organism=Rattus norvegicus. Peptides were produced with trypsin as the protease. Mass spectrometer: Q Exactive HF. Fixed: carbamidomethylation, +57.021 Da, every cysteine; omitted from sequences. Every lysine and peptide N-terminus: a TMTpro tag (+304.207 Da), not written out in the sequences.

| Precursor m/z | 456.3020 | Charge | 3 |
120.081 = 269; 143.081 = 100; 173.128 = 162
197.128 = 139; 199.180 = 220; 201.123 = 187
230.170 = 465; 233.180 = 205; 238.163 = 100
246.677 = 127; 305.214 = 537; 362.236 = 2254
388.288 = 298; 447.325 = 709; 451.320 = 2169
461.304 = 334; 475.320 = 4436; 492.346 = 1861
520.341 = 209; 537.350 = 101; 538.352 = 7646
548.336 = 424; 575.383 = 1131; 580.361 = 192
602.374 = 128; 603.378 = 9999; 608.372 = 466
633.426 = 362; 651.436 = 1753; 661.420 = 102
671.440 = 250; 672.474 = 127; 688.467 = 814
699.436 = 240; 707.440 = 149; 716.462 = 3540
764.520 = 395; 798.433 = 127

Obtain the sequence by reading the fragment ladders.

With a charge of 3+, the precursor at m/z 456.3020 amounts to 1365.884 Da as a neutral molecule.

From the C-terminus, the y series, with water plus one proton (19.018) as its origin:
y1 451.320: +432.302 = K(+304.21)
y2 538.352: +87.032 = S
y3 651.436: +113.084 = L/I
y4 764.520: +113.084 = L/I
Step from the last y ion to MH+: 602.37 = a gap (residues unknown)

For the b series, read from the N-terminus and start from a proton (1.007):
b1 362.236: +361.229 = G with the terminal +304.21
b2 475.320: +113.084 = L/I
b3 603.378: +128.058 = Q
b4 716.462: +113.084 = L/I
Whole peptide (MH+, less water) minus the last b ion: 632.42 = a gap (residues unknown)

Result: GLQLLSK, 1365.884 Da (calculated). Telling L from I takes more than these masses.

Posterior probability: 99%
Marked peaks: 451.320 [y1], 538.352 [y2], 651.436 [y3], 764.520 [y4], 362.236 [b1], 475.320 [b2], 603.378 [b3], 716.462 [b4], 520.341 [y2-H2O], 633.426 [y3-H2O], 699.436 [b4-NH3], 447.325 [a2], 575.383 [a3], 688.467 [a4], 173.128 [LS-CO internal], 201.123 [LS internal], 305.214 [whole tag]